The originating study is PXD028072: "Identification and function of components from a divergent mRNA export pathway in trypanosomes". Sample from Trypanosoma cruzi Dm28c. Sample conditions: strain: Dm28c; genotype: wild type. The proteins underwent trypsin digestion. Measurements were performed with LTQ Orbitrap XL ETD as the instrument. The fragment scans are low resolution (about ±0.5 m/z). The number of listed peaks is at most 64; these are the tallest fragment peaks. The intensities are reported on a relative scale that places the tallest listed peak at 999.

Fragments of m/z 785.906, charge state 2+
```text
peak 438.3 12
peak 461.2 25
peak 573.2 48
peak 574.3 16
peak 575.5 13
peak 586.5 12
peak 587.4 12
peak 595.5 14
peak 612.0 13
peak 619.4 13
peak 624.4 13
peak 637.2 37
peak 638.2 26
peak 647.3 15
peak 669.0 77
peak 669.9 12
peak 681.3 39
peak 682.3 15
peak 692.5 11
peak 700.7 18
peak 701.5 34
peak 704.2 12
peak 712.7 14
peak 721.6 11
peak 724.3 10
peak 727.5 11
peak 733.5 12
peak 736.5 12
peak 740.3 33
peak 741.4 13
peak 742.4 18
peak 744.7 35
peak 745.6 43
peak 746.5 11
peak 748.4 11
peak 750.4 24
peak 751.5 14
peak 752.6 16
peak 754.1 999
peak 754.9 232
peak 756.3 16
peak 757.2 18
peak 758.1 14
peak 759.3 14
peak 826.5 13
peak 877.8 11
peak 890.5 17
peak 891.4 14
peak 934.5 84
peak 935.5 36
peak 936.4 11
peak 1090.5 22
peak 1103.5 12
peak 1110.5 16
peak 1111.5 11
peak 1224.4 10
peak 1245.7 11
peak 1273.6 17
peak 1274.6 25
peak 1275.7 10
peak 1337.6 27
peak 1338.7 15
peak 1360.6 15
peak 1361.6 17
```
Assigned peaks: 461.2 y5; 681.3 y7 +GY; 934.5 y10 +PGV; 1090.5 y11 +R; 750.4 y14^2+ +VYM[Oxidation]; 637.2 b5; 1337.6 b13; 682.3 y7 13C; 935.5 y10 13C; 1338.7 b13 13C
Candidate peptides:
- AVYM[Oxidation]RPGVGYGGLSK: 99%
Modifications: oxidation on M4
Explained intensity: 13%
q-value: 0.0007
Observed mass: 1569.797 Da
Residues whose order the peaks leave open: V2-M4, P6-V8, G9-Y10, G11-L13, S14-K15